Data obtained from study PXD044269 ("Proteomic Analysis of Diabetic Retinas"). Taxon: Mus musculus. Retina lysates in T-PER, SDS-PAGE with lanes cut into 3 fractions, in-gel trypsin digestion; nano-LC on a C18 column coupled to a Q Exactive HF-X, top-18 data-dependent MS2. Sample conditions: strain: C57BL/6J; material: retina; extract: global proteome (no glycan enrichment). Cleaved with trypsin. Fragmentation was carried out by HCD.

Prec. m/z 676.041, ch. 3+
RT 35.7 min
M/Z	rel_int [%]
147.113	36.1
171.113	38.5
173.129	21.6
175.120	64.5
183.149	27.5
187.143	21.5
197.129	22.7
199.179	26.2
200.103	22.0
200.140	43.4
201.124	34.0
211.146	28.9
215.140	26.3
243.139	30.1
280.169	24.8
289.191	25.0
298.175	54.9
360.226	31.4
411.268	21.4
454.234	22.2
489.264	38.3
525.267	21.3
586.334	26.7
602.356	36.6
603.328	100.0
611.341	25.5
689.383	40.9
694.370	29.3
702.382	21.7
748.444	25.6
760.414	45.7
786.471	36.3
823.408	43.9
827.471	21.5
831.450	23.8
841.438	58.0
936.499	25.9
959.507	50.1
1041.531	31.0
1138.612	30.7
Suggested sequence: PTVIAETELLGAAASIEAAAK
Certainty: very strong, 99%
Not ruled out: none found
Formula: C89H152N22O31; Theoretical neutral mass: 2025.0994 Da; Bond coverage: 13 of 20; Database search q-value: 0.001; Taxon: Mus musculus; Measured neutral mass: 2025.101 Da; Residues the ladder does not order: P1-V3, A5-E6, T7-E8, G11-A12
Peak labels:
- b8, 841.438
- b3, 298.175
- y11, 959.507
- y8, 760.414
- b8-18, 823.408
- y2-18, 200.140
- y7, 689.383
- a2, 171.113
- y5, 489.264
- y6, 602.356
- y1, 147.113
- y2-17, 201.124
- y4, 360.226
- b7-18, 694.370
- b9-18, 936.499
- b6, 611.341
- y3, 289.191
- b3-18, 280.169
- y9, 831.450
- int GAA, 200.103
- b4, 411.268